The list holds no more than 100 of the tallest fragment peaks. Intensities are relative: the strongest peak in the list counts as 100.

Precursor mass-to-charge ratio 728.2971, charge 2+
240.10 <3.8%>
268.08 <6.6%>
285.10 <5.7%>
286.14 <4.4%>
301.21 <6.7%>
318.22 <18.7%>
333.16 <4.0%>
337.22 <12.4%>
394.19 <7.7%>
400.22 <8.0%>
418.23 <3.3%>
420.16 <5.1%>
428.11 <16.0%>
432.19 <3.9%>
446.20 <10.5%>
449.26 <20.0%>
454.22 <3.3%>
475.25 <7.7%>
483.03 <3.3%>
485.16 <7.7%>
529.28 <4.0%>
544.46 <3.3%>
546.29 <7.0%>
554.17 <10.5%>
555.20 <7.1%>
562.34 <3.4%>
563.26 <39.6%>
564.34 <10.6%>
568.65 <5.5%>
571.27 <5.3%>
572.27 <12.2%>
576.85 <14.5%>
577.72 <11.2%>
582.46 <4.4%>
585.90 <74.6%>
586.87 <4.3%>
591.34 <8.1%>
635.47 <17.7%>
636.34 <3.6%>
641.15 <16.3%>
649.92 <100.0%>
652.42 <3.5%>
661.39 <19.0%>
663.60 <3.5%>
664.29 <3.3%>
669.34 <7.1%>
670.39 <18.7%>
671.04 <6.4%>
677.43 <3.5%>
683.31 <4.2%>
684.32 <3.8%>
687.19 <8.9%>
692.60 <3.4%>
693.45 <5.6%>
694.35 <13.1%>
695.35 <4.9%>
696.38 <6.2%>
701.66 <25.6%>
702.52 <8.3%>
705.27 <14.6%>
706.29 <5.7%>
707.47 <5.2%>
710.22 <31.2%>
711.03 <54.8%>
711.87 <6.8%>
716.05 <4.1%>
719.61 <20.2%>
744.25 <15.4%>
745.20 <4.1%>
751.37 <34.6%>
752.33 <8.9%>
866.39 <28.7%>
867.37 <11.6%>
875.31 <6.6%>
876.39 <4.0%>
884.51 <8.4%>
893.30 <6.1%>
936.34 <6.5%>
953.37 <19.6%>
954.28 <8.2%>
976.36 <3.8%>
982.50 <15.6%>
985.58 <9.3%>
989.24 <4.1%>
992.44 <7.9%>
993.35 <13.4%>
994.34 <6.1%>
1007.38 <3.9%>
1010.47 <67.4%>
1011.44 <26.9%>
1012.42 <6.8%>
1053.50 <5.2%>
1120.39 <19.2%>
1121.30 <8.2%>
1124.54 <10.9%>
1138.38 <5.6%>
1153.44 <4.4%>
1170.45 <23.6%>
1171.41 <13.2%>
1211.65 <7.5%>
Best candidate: EGVC[Carbamidomethyl]GSDGMNMNGK
Confidence in the match: 0.99
Formula: C54H90N18O23S3
Calculated mass: 1454.5588 Da
Precursor mass error: +14.3 ppm
Explained intensity: 53%
Backbone bonds with an ion: 10 of 13
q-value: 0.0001
Measured neutral mass: 1454.580 Da
Order not shown by the fragments: E1-G2, N12-K14
Fragment annotation: 318.22 is y3 | 449.26 is y4 | 563.26 is y5 | 694.35 is y6 | 751.37 is y7 | 866.39 is y8 | 953.37 is y9 | 1010.47 is y10 | 1170.45 is y11 | 585.90 is y11²⁺ | 635.47 is y12²⁺ | 446.20 is b4 | 705.27 is b7 | 893.30 is b9 | 1007.38 is b10 | 1138.38 is b11 | 301.21 is y3-NH3 | 432.19 is y4-NH3 | 546.29 is y5-NH3 | 992.44 is y10-H2O | 1153.44 is y11-NH3 | 268.08 is b3-H2O | 428.11 is b4-H2O | 485.16 is b5-H2O | 572.27 is b6-H2O | 687.19 is b7-H2O | 744.25 is b8-H2O | 875.31 is b9-H2O | 1120.39 is b11-H2O | 418.23 is a4 | 475.25 is a5 | 562.34 is a6 | 719.61 is parent-H2O²⁺ | 564.34 is y5 13C | 695.35 is y6 13C | 706.29 is b7 13C | 745.20 is b8-H2O 13C | 752.33 is y7 13C | 867.37 is y8 13C | 876.39 is b9-H2O 13C | 954.28 is y9 13C | 1011.44 is y10 13C | 1121.30 is b11-H2O 13C | 1171.41 is y11 13C

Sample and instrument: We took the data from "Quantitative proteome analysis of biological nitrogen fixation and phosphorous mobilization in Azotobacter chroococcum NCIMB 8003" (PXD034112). Recorded for this sample: organism: Azotobacter chroococcum; strain: NCIMB 8003; material: cells. Digestion of the proteins employed trypsin. Recorded with CID fragmentation (instrument: Orbitrap Fusion). Fragments were measured at unit resolution, so match them within 0.5 m/z.